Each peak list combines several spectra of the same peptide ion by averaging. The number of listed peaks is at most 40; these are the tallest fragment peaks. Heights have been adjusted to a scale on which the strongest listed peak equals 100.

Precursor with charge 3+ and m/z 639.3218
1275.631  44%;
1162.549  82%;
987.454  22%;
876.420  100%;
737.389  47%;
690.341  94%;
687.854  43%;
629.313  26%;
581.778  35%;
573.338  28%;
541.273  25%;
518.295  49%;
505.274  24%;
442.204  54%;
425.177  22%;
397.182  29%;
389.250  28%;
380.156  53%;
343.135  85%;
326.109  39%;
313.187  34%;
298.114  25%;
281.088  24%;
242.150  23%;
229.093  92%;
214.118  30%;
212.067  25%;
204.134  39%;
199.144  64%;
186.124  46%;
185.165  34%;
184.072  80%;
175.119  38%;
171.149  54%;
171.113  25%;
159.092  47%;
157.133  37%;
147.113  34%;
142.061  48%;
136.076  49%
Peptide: [Carboxymethyl]-GNNVVVLGTQWGDEGKGK (99%)
Modified residues: carboxymethylation on the N-terminus
Monoisotopic mass: 1914.9436 Da
Bonds covered: 10 of 17
Source protein: Adenylosuccinate synthetase (purA, P0A7D4)
Position in protein: 2-19
Species: Escherichia coli
Peaks accounted for: 147.113: y(1); 159.092: imm W; 171.113: internal-LG; 171.149: internal-VV-CO; 186.124: y(2)-H2O; 199.144: internal-VV; 204.134: y(2); 212.067: b(2)-H2O; 214.118: internal-NV; 229.093: internal-NN; 313.187: internal-NVV; 326.109: b(3)-H2O; 389.250: y(4); 425.177: b(4)-H2O; 518.295: y(5); 581.778: y(11)^2+; 629.313: y(12)-H2O^2+; 687.854: y(13)^2+; 690.341: y(7); 737.389: y(14)^2+; 876.420: y(8); 987.454: y(9)-NH3; 1162.549: y(11); 1275.631: y(12)

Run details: The sample under study is from Escherichia coli. Fragmentation used: HCD.